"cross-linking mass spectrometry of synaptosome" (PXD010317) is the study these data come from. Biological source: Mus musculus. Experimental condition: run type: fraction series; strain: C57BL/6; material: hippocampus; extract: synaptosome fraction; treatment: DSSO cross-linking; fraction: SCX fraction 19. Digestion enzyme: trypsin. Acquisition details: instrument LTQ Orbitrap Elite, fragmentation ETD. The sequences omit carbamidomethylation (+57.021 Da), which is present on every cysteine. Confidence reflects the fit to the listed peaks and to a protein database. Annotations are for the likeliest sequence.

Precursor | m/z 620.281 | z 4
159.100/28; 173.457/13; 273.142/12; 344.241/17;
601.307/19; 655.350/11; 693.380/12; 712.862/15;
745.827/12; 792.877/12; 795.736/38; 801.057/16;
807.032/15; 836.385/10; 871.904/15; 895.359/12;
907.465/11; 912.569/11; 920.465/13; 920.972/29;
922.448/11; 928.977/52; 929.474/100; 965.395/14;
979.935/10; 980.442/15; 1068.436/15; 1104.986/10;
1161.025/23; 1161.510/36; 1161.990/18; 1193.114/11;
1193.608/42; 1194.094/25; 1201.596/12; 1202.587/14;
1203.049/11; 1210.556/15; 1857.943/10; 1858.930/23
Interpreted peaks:
m/z 159.10: z1
m/z 273.14: z2
m/z 895.36: z8
m/z 1068.44: z18(2+)
m/z 344.24: c3
m/z 693.38: c6
m/z 655.35: c11(2+)
m/z 712.86: c12(2+)
m/z 792.88: c13(2+)
m/z 836.39: c14(2+)
m/z 871.90: c15(2+)
m/z 979.94: c17(2+)
m/z 1161.03: c20(2+)
m/z 980.44: c17(2+) M+1
Top hit: RIGDPHLVICMDCSADTM(ox)TNR (99%)
Modified residues: oxidation on M18
Elemental formula: C98H164N32O35S4
Calculated mass: 2477.0920 Da
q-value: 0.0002
From protein: Adenylate kinase isoenzyme 5 (Ak5, Q920P5)
Residues: 476-496